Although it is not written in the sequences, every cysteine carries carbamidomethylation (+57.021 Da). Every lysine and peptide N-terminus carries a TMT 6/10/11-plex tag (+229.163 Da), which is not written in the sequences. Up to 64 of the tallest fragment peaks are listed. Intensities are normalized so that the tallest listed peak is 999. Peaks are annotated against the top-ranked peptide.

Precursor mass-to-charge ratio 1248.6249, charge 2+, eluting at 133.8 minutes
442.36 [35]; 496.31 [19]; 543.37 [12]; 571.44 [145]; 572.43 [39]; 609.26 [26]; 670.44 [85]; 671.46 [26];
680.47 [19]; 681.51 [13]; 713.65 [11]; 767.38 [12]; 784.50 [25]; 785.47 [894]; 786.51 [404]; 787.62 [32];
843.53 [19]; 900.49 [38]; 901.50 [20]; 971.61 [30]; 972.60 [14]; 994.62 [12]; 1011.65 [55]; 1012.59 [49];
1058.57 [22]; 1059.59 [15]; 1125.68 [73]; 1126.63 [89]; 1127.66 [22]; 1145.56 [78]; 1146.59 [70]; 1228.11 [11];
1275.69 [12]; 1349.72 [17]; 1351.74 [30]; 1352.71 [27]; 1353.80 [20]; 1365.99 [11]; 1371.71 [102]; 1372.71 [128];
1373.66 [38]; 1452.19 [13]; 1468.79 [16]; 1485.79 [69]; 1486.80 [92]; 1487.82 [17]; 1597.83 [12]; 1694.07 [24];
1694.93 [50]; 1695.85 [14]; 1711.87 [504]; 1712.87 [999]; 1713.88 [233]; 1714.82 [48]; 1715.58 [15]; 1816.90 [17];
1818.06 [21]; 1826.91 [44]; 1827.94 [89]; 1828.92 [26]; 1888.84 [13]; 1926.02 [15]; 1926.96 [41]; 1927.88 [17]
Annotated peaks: 442.36 is b2 | 496.31 is y4 | 571.44 is b3 | 572.43 is b3+i | 609.26 is y5 | 670.44 is b4 | 671.46 is b4+i | 680.47 is y6 | 785.47 is b5 | 786.51 is b5+i | 843.53 is y7 | 900.49 is y8 | 901.50 is y8+i | 971.61 is y9 | 972.60 is y9+i | 1011.65 is b7 | 1058.57 is y10 | 1059.59 is y10+i | 1125.68 is b8 | 1145.56 is y11 | 1146.59 is y11+i | 1351.74 is b10 | 1352.71 is b10+i | 1371.71 is y13 | 1485.79 is y14 | 1694.93 is y16-NH3 | 1695.85 is y16-NH3+i | 1711.87 is y16 | 1826.91 is y17
Putative peptide: VLEVDPENPESSAGYAISAYR (confidence 99%)
Molecular formula: C107[13C]4H171N26[15N]O38
Error: -1.2 ppm
Intensity explained: 57%
Bonds covered: 14 of 20
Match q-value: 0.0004
Precursor neutral mass: 2495.235 Da
Order taken from the database: V1-L2, P6-E7, P9-E10, S18-R21

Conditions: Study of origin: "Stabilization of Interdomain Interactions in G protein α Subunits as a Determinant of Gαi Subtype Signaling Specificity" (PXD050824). Organism of origin: Homo sapiens. The peptides come from proteins digested with trypsin. Tandem mass spectra were obtained on Orbitrap Fusion by means of CID fragmentation. Fragment tolerance: 0.5 m/z.